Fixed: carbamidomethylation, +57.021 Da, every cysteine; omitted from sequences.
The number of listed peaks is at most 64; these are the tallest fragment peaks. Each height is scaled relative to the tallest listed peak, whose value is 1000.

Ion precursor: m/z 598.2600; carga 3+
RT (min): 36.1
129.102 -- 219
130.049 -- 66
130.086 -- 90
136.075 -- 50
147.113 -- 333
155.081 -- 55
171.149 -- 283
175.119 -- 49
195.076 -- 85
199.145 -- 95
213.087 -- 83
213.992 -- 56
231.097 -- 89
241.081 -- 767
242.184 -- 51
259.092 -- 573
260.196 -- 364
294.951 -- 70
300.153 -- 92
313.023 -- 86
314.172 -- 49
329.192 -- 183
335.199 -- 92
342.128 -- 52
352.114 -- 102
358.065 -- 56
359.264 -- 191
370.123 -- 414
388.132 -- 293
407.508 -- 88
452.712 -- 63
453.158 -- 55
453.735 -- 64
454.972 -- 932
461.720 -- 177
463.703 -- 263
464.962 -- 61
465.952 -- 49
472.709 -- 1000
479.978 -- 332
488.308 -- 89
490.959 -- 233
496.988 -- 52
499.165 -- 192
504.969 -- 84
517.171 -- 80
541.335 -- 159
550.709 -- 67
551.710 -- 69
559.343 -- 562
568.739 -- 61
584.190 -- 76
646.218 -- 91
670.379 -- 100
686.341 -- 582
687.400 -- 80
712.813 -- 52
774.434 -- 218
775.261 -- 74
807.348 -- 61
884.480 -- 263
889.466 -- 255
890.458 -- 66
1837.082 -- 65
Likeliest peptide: EEEEEEEDSQAEVLK
Match probability: 99%
Also possible: none in contention
PTMs: none
Molecular formula: C72H113N17O36
Explained intensity: 47%
Source protein: Protein phosphatase 1 regulatory subunit 1B (PPP1R1B, Q9UD71)
Protein positions: 129-143
Order not fixed by the main ion series: none
Fragment annotation:
129.102 -- 219 y1-H2O
130.049 -- 66 ?
130.086 -- 90 y1-NH3
136.075 -- 50 ?
147.113 -- 333 y1
155.081 -- 55 ?
171.149 -- 283 ?
175.119 -- 49 ?
195.076 -- 85 ?
199.145 -- 95 ?
213.087 -- 83 ?
213.992 -- 56 ?
231.097 -- 89 a2
241.081 -- 767 b2-H2O
242.184 -- 51 y2-H2O
259.092 -- 573 b2
260.196 -- 364 y2
294.951 -- 70 ?
300.153 -- 92 internal AEV
313.023 -- 86 ?
314.172 -- 49 ?
329.192 -- 183 ?
335.199 -- 92 y6-H2O++
342.128 -- 52 ?
352.114 -- 102 ?
358.065 -- 56 ?
359.264 -- 191 y3
370.123 -- 414 b3-H2O
388.132 -- 293 b3
407.508 -- 88 ?
452.712 -- 63 ?
453.158 -- 55 ?
453.735 -- 64 ?
454.972 -- 932 ?
461.720 -- 177 ?
463.703 -- 263 ?
464.962 -- 61 ?
465.952 -- 49 ?
472.709 -- 1000 ?
479.978 -- 332 ?
488.308 -- 89 y4
490.959 -- 233 ?
496.988 -- 52 ?
499.165 -- 192 b4-H2O
504.969 -- 84 ?
517.171 -- 80 b4
541.335 -- 159 y5-H2O
550.709 -- 67 ?
551.710 -- 69 ?
559.343 -- 562 y5
568.739 -- 61 ?
584.190 -- 76 ?
646.218 -- 91 b5
670.379 -- 100 y6-NH3
686.341 -- 582 ?
687.400 -- 80 y6
712.813 -- 52 ?
774.434 -- 218 y7
775.261 -- 74 b6
807.348 -- 61 ?
884.480 -- 263 ?
889.466 -- 255 y8
890.458 -- 66 ?
1837.082 -- 65 ?

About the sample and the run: Organism(s): Homo sapiens. Fragment ions were generated by HCD.